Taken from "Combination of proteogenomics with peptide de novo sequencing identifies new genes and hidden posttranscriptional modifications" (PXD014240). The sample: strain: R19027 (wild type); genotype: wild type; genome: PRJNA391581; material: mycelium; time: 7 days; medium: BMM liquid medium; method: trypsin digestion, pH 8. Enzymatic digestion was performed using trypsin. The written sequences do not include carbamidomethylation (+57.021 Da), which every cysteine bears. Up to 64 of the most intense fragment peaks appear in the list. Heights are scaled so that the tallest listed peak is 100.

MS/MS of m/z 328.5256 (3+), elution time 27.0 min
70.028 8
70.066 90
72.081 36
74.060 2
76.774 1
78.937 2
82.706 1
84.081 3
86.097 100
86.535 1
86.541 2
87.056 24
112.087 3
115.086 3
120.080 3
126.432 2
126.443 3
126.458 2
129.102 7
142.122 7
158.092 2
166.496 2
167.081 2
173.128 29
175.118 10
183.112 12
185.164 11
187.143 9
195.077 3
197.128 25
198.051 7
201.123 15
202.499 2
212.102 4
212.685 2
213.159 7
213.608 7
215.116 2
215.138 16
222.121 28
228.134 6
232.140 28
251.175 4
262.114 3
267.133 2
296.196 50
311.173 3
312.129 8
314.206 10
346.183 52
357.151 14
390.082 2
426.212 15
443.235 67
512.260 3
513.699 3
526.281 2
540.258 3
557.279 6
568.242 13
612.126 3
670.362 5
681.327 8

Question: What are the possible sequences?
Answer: LTVLNPNGR
Chance of being right: 99%
Not ruled out: nothing close

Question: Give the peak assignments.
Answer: 86.097 -> imm. L/I, 70.066 -> imm. P, 443.235 -> y4, 346.183 -> y3, 296.196 -> b3-H2O, 72.081 -> imm. V, 173.128 -> internal-TV-CO, 222.121 -> y4²⁺, 232.140 -> y2, 197.128 -> b2-H2O, 87.056 -> imm. N, 215.138 -> b2, 201.123 -> internal-TV, 426.212 -> y4-NH3, 183.112 -> internal-TV-H2O, 185.164 -> internal-VL-CO, 314.206 -> b3, 175.118 -> y1, 187.143 -> a2, 213.159 -> internal-VL, 213.608 -> y4-NH3²⁺, 228.134 -> internal-LN, 557.279 -> y5, 670.362 -> y6, 212.102 -> internal-NP, 112.087 -> imm. R-NH3, 74.060 -> imm. T, 215.116 -> y2-NH3, 158.092 -> y1-NH3

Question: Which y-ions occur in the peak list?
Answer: y1, y2, y3, y4, y5 and y6.

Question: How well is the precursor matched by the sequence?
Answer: m/z calculated: 328.5259. Resulting error: -1.0 ppm.

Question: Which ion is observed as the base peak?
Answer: The ion at m/z 86.097 is imm. L/I, corresponding to the immonium ion of leucine or isoleucine.